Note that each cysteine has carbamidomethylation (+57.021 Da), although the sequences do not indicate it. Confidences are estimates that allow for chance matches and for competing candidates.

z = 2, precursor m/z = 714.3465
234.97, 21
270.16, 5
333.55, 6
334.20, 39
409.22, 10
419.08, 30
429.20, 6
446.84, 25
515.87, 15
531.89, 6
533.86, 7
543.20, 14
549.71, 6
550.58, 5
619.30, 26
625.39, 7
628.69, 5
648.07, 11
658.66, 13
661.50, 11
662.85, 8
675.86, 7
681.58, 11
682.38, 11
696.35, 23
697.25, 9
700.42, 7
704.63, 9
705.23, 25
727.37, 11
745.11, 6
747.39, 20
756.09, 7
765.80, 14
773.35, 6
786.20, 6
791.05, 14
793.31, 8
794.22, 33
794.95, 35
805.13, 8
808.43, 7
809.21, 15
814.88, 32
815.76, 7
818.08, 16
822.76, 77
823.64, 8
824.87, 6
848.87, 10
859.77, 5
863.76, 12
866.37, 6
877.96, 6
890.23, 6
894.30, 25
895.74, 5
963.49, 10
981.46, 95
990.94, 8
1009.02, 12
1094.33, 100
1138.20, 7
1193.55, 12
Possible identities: {"M(+15.99)SVISFQSLEDR": "99%"}
Precursor error: +1.6 ppm | Intensity explained: 40% | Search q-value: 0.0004 | Source protein: Ribosomal RNA small subunit methyltransferase H (rsmH, A0A2T5IR35) | Residues: 241-252 | Taxon: Trichococcus patagoniensis | Neutral mass: 1426.678 Da
Peak labels:
1094.33  y9
981.46  y8
334.20  b3
419.08  y3
619.30  y5
705.23  p-H2O++
894.30  y7
234.97  b2
747.39  y6
809.21  b7
1193.55  y10
429.20  b4-H2O

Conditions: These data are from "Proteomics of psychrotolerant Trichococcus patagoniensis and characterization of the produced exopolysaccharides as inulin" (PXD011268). The sample was prepared from Trichococcus patagoniensis. Sample details: strain: DSM 18806T; material: cells; treatment: growth at 0 °C; extract: French press lysate, in-gel tryptic digest; fraction: gel slice c. The peptides result from digestion with trypsin. Mass spectrometer LTQ Orbitrap, fragmentation CID. Low-resolution MS/MS; allow 0.5 m/z on fragment masses.